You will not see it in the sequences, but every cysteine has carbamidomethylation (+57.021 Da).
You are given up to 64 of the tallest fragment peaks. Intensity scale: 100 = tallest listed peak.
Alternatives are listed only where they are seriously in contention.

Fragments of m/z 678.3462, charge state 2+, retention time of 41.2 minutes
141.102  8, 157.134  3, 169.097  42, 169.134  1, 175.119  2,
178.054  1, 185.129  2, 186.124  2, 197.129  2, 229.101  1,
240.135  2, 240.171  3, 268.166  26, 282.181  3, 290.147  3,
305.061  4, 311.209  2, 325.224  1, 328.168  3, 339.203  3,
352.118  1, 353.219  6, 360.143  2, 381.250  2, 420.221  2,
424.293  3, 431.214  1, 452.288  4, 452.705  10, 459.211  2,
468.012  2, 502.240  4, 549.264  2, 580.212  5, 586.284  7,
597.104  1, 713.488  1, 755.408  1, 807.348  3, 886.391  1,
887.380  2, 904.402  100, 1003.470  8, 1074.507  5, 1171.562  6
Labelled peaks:
m/z 141.10: int AP-CO
m/z 157.13: a2
m/z 169.10: int AP
m/z 169.13: int VP-CO
m/z 175.12: y1
m/z 185.13: b2
m/z 197.13: int VP
m/z 240.14: int APA
m/z 268.17: int PAV
m/z 282.18: b3
m/z 325.22: a4
m/z 339.20: int APAV
m/z 353.22: b4
m/z 420.22: y4
m/z 424.29: a5
m/z 452.29: b5
m/z 452.71: y8²⁺
m/z 502.24: y9²⁺
m/z 549.26: y5
m/z 586.28: y11²⁺
m/z 807.35: y7
m/z 886.39: y8-H2O
m/z 887.38: y8-NH3
m/z 904.40: y8
m/z 1003.47: y9
m/z 1074.51: y10
m/z 1171.56: y11
Best hit: LAPAVPEEESSAR (confident)
Chemical formula: C57H94N16O22; Intensity explained: 88%; Cleavages seen: 8 of 12; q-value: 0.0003; Protein: A disintegrin and metalloproteinase with thrombospondin motifs 1 (Adamts1, P97857); Protein positions: 176-188; Protein's organism: Mus musculus; Measured neutral mass: 1354.678 Da; Order not fixed by the main ion series: L1-A2, S10-A12

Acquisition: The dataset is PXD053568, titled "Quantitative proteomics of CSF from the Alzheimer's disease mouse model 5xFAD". The sample was sourced from Mus musculus. Recorded for this sample: material: cerebrospinal fluid. The sample was digested using trypsin. Run on Q Exactive HF, fragmented with HCD.